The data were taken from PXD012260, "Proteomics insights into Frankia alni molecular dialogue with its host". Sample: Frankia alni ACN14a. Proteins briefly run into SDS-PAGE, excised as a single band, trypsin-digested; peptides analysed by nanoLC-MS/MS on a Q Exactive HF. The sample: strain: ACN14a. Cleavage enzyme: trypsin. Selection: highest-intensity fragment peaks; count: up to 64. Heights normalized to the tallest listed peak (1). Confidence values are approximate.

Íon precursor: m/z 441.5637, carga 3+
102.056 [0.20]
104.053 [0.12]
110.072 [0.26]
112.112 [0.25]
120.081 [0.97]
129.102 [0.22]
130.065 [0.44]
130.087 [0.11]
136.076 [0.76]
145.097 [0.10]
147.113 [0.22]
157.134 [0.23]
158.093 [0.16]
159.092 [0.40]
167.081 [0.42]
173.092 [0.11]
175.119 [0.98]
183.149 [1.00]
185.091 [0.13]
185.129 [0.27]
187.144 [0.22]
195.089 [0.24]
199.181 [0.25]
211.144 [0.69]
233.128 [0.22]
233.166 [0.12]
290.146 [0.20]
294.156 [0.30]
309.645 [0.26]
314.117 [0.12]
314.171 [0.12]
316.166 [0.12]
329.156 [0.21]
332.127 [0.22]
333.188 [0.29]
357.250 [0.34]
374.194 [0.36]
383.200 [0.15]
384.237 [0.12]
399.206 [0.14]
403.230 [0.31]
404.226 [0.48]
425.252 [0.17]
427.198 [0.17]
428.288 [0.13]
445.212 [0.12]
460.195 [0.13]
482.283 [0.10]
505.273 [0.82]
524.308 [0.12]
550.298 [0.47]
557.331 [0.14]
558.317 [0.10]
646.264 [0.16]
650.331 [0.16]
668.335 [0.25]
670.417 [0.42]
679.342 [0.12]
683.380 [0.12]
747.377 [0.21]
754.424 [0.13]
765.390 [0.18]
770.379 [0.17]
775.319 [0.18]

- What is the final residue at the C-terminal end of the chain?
  R = arginine.

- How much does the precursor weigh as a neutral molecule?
  M = (m/z − 1.00728) × 3 = 1321.669 Da.

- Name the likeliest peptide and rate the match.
  EMALLPYTASAR
P(correct): 99%

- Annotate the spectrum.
    175.119 y1
  333.188 y3
  404.226 y4
  505.273 y5
  668.335 y6
  765.390 y7
  383.200 y7^2+
  332.127 b3
  445.212 b4
  158.093 y1-NH3
  316.166 y3-NH3
  650.331 y6-H2O
  747.377 y7-H2O
  374.194 y7-H2O^2+
  314.117 b3-H2O
  427.198 b4-H2O
  102.056 a1
  104.053 imm M
  136.076 imm Y
Probably mixed in: GDRMWEFLDR/3 at m/z 442.21, with y2 290.146, b3 329.156, y3 403.230, b4 460.195, y4 550.298, y5 679.342, b6 775.319